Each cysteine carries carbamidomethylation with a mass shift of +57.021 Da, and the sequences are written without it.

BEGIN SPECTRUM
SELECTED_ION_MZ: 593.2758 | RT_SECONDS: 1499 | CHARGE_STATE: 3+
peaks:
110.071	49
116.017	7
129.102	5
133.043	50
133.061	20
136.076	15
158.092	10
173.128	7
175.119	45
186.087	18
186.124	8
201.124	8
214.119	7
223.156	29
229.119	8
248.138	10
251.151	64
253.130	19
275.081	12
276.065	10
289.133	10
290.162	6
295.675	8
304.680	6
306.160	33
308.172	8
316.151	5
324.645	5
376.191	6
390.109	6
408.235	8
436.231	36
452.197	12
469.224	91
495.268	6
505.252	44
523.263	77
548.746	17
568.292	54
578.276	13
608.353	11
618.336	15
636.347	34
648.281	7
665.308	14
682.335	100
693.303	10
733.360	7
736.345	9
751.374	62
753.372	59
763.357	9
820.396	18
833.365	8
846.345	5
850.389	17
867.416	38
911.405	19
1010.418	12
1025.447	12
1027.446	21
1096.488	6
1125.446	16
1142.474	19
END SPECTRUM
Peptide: HLGQSLDCNANVYMR
Probability correct: 99%
PTMs: only the fixed ones
Monoisotopic mass: 1776.8036 Da
Precursor mass error: +1.1 ppm
Bond coverage: 13 of 14
Precursor neutral mass: 1776.806 Da
Fragment ions: 682.34 y5, 469.22 y3, 523.26 b5, 251.15 b2, 751.37 b7, 753.37 y6, 568.29 y4, 133.04 Imm-C(cam), 110.07 Imm-H, 175.12 y1, 505.25 b5-H2O, 867.42 y7, 436.23 b4, 636.35 b6, 306.16 y2, 223.16 a2, 1027.45 y8, 911.41 b8, 1142.47 y9, 253.13 b5-H2O(2+), 186.09 int GQ, 548.75 b10(2+), 850.39 y7-NH3, 1125.45 y9-NH3, 618.34 b6-H2O, 136.08 Imm-Y, 665.31 y5-NH3, 1010.42 y8-NH3, 452.20 y3-NH3, 275.08 int CN, 1025.45 b9, 608.35 a6, 276.07 int DC, 289.13 y2-NH3, 158.09 y1-NH3, 736.35 y6-NH3, 308.17 b3, 229.12 int LD, 408.24 a4, 201.12 int SL, 186.12 int NV-CO, 173.13 int SL-CO, 733.36 b7-H2O, 214.12 int NV, 376.19 b7(2+), 495.27 a5, 290.16 b3-H2O, 1096.49 b10, 390.11 int DCN, 316.15 int SLD

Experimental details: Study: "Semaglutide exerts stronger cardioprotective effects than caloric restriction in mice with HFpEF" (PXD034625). In terms of species, the sample is from Mus musculus. Cleaved with trypsin. Ion dissociation was performed by HCD.